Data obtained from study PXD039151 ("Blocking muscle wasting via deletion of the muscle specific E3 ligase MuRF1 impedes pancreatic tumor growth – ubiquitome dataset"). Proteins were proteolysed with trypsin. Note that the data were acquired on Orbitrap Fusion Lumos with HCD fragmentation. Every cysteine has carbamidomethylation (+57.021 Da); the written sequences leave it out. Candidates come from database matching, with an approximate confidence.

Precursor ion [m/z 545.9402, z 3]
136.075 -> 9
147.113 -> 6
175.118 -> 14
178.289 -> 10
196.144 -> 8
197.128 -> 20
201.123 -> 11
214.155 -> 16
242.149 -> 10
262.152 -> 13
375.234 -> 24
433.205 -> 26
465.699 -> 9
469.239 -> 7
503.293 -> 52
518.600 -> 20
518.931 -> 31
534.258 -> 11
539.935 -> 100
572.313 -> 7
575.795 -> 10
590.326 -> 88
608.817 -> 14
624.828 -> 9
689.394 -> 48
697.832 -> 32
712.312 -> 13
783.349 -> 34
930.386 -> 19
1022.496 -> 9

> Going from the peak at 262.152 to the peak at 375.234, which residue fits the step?
The residue mass of leucine or isoleucine (L/I) is 113.084, which matches the gap of 113.082.

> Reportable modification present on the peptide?
Yes, as follows: oxidation on M8.

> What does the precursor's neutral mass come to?
Taking the proton mass 1.00728 off the m/z and then multiplying by 3 gives 1634.799 Da.

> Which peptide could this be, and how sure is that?
QLDEKDAM[Oxidation]VSQLSR
P(correct): 99%
Runners-up: none

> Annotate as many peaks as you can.
175.12 = y1, 201.12 = int(LS), 214.16 = a2, 242.15 = b2, 262.15 = y2, 375.23 = y3, 465.70 = b8-NH3²⁺, 503.29 = y4, 539.94 = precursor-H2O³⁺, 572.31 = y5-H2O, 575.80 = y10²⁺, 590.33 = y5, 689.39 = y6, 697.83 = y12²⁺, 712.31 = b6-NH3, 783.35 = b7-NH3, 930.39 = b8-NH3, 1022.50 = y9